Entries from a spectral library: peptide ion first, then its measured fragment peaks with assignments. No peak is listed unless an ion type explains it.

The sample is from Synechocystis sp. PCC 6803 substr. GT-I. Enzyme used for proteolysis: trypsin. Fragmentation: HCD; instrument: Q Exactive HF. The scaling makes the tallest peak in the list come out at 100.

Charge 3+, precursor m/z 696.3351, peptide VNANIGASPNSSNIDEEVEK
147.113(19) y1
186.087(19) NA internal
197.092(11) b2-17
200.140(15) NI-28 internal
202.082(8) NS internal
212.103(40) PN internal
214.119(44) b2
228.134(19) NI internal
258.145(14) y2-18
276.155(25) y2
281.125(9) SPN-18 internal
285.156(27) b3
299.135(21) SPN internal
300.130(12) NAN internal
374.119(13) DEE internal
375.224(22) y3
382.172(16) b4-17
386.167(10) SPNS internal
399.199(27) b4
413.214(17) NANI internal
484.286(11) a5
495.257(12) b5-17
500.210(7) PNSSN internal
504.267(15) y4
512.284(29) b5
623.315(18) b7-17
633.310(30) y5
640.340(9) b7
671.809(17) y12-18(2+)
672.304(28) y12-17(2+)
680.816(49) y12(2+)
709.363(11) b8-18
710.350(19) b8-17
715.321(9) y13-18(2+)
715.822(10) y13-17(2+)
724.330(12) y13(2+)
724.834(13) y13(2+) M+1
727.373(11) b8
748.337(100) y6
861.421(43) y7
958.434(7) y8-17
975.463(50) y8
1062.495(35) y9
1149.526(33) y10
1246.546(8) y11-17
1263.569(23) y11
1343.606(8) y12-17
1360.623(18) y12
Match confidence: very strong, 99%

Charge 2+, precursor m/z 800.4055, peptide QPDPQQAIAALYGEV
118.087(8) y1
136.076(73) imm Y
159.076(14) GE-28 internal
187.071(46) GE internal
209.092(3) b2-17
221.092(17) YG internal
226.119(10) b2
229.118(31) y2-18
247.129(4) y2
249.160(3) LY-28 internal
256.165(6) AIA internal
277.155(3) LY internal
286.140(4) y3-18
304.151(9) y3
334.177(3) LYG internal
341.145(8) b3
350.135(29) YGE internal
354.178(7) PQQ internal
438.199(3) b4
463.218(3) LYGE internal
467.212(14) y4
549.230(15) b5-17
566.257(10) b5
677.289(52) b6-17
748.326(100) b7-17
861.410(43) b8-17
932.446(37) b9-17
1003.486(30) b10-17
1116.574(3) b11-17
Match confidence: very strong, 99%

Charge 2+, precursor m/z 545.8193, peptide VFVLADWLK
84.081(1) imm K-17
86.097(14) imm L/I
120.081(66) imm F
129.102(3) y1-18
130.086(2) y1-17
147.113(6) y1
157.133(1) LA-28 internal
159.092(7) imm W
185.129(2) LA internal
185.165(9) VL-28 internal
213.160(6) VL internal
219.149(100) a2
247.144(71) b2
260.197(7) y2
272.176(2) WL-28 internal
274.119(1) DW-28 internal
284.197(1) VLA internal
300.155(4) LAD internal
300.171(2) WL internal
302.114(4) DW internal
346.213(9) b3
360.228(1) FVL internal
373.151(9) ADW internal
399.222(4) VLAD internal
415.198(2) DWL internal
446.276(13) y3
486.235(9) LADW internal
561.303(9) y4
632.341(25) y5
745.425(39) y6
844.493(47) y7
991.561(8) y8
Match confidence: very strong, 99%